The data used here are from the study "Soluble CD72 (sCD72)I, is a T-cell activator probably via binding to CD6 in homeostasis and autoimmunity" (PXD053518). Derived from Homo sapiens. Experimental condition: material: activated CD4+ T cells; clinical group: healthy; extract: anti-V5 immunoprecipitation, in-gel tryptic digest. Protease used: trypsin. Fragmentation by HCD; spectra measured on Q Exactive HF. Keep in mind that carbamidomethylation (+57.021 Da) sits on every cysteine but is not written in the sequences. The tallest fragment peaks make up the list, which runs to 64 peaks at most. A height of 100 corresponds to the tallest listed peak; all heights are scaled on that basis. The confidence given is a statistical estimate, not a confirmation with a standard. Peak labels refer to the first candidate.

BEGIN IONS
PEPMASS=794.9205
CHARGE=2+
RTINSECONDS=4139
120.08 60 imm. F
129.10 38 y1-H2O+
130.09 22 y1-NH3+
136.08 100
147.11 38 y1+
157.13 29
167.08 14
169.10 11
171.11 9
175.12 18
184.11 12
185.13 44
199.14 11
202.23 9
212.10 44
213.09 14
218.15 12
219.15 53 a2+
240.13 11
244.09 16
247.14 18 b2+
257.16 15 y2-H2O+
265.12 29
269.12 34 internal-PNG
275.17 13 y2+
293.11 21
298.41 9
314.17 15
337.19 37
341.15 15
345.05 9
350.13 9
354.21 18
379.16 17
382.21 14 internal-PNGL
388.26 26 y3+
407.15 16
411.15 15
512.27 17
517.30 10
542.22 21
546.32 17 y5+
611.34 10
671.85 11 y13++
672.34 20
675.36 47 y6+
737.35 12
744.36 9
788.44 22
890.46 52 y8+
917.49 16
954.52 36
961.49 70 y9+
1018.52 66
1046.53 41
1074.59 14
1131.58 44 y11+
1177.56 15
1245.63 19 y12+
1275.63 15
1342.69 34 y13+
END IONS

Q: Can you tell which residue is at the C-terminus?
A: Lysine, symbol K.

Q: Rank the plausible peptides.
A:
1. VFPNGLASQEGTIQK | 99%